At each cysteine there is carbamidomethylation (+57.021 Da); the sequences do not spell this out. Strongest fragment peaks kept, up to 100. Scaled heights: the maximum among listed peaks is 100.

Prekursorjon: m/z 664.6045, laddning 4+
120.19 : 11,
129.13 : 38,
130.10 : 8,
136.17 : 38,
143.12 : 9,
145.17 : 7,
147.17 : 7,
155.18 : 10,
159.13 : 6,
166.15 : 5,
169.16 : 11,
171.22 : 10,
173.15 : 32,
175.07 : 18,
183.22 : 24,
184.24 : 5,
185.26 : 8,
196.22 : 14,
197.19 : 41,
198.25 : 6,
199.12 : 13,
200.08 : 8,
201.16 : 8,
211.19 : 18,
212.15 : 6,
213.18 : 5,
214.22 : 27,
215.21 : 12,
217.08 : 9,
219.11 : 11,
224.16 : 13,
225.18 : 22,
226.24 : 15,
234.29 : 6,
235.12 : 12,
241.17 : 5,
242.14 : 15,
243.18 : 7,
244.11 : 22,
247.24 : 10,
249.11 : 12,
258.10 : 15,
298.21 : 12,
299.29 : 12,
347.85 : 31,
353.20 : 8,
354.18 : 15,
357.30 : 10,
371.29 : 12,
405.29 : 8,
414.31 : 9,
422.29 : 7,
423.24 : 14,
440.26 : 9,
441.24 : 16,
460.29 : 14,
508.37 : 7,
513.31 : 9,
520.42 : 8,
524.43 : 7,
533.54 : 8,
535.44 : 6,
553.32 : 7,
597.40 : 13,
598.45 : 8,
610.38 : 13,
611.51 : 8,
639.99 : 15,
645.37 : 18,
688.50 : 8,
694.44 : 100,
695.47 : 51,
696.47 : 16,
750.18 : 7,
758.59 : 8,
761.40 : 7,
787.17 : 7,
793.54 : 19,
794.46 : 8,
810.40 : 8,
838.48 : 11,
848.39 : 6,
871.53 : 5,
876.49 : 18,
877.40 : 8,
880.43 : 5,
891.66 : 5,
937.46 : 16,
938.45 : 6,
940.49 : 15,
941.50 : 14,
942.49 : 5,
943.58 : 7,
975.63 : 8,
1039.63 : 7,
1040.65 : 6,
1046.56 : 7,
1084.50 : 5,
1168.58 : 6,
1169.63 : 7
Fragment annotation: 136.17 immonium Y | 159.13 immonium W | 175.07 y1 | 214.22 a2 | 224.16 b2-H2O | 225.18 b2-NH3 | 242.14 b2 | 299.29 y4^2 | 347.85 y5^2 | 353.20 b3-H2O | 354.18 b3-NH3 | 371.29 b3 | 440.26 b4-H2O | 441.24 b4-NH3 | 460.29 y3 | 520.42 y8^2 | 553.32 b5-H2O | 597.40 y4 | 610.38 b6-H2O | 694.44 y5 | 695.47 y5 isotope | 787.17 y12^2 | 793.54 y6 | 794.46 y6 isotope | 838.48 b8-H2O | 940.49 y7 | 1039.63 y8 | 1040.65 y8 isotope | 1168.58 y9
Best hit: QLESLGLDKVYLQEVM[+15.9949]VPHWVR
Confidence in the match: 99%
Modifications: oxidation on M16; Calculated monoisotopic mass: 2654.3890 Da; Error: -0.1 ppm; Share of listed intensity explained: 41%; Neutral mass: 2654.389 Da; Stretches of unproven order: Q1-L2, S4-V10, Y11-Q13, W20-V21

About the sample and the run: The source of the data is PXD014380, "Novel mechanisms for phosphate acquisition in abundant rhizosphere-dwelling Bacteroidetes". Organism(s): Flavobacterium sp. 316. Recorded for this sample: strain: DSM2064 (UW101); treatment: phosphate replete; dose: 1.4 mM KH2PO4; medium: Minimal A medium with glucose. Digestion was done with trypsin. Measured on Orbitrap Fusion ETD. Fragment tolerance: 0.5 m/z.